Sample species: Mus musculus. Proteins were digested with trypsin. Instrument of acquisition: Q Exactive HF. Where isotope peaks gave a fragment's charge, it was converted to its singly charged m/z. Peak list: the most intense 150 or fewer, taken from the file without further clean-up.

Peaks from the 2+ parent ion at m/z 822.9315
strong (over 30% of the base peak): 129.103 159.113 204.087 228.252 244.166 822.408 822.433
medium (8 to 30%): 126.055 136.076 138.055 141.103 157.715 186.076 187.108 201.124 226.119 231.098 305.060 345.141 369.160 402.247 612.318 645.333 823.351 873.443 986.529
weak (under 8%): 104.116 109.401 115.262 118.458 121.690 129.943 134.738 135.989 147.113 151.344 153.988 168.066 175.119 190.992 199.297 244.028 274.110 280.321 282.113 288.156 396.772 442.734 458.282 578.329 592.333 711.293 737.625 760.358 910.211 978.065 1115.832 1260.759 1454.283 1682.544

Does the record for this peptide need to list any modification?
Nope.

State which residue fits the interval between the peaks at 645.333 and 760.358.
A difference of 115.025 is observed; it matches aspartate (D), residue mass 115.027.

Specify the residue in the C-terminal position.
Arginine [R].

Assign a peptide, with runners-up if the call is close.
SVTENKLLDQDLNR
Confidence in the match: confident

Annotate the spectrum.
  159.113 a2
  175.119 y1
  187.108 b2
  288.156 b3
  345.141 int(TEN)
  402.247 y3
  645.333 y5
  760.358 y6
  873.443 y7
  986.529 y8

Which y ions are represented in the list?
y1, y3, y5, y6, y7 and y8.